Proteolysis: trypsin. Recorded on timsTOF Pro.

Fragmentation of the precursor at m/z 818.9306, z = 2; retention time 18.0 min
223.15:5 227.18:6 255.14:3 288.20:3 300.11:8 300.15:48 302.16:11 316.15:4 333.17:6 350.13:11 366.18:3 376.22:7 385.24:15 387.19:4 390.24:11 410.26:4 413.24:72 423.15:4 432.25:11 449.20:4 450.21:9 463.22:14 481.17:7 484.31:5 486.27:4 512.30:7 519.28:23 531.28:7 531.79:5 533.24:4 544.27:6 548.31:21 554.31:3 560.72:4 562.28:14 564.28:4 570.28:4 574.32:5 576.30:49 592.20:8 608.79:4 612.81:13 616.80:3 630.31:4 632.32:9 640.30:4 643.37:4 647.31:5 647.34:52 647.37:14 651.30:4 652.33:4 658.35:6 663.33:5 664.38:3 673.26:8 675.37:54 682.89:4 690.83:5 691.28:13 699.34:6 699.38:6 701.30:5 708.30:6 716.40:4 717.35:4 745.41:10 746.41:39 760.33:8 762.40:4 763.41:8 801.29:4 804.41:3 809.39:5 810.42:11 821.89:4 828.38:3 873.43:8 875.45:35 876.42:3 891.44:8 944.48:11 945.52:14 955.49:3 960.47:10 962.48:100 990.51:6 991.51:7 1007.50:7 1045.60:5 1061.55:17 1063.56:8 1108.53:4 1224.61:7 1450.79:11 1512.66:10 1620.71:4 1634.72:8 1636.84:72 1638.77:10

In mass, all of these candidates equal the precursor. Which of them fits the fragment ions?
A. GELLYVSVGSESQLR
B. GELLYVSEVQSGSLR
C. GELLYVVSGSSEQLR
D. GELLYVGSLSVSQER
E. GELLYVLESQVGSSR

B, GELLYVSEVQSGSLR. Counting the matched b and y ions gives 13 for A, 19 for B, 11 for C, 10 for D and 10 for E.

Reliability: 0.99
Interpreted peaks:
288.20: y2
300.15: b3
316.15: internal VSE
376.22: internal LYV
390.24: internal LLY
413.24: b4
432.25: y4
519.28: y5
531.28: y10^2
576.30: b5
612.81: y11^2
630.31: y6-NH3
647.34: y6
647.37: a6
675.37: b6
746.41: y7
762.40: b7
810.42: precursor-NH3^2
873.43: b8-H2O
875.45: y8
891.44: b8
944.48: y9-H2O
962.48: y9
990.51: b9
1061.55: y10
1224.61: y11
1450.79: y13
1636.84: precursor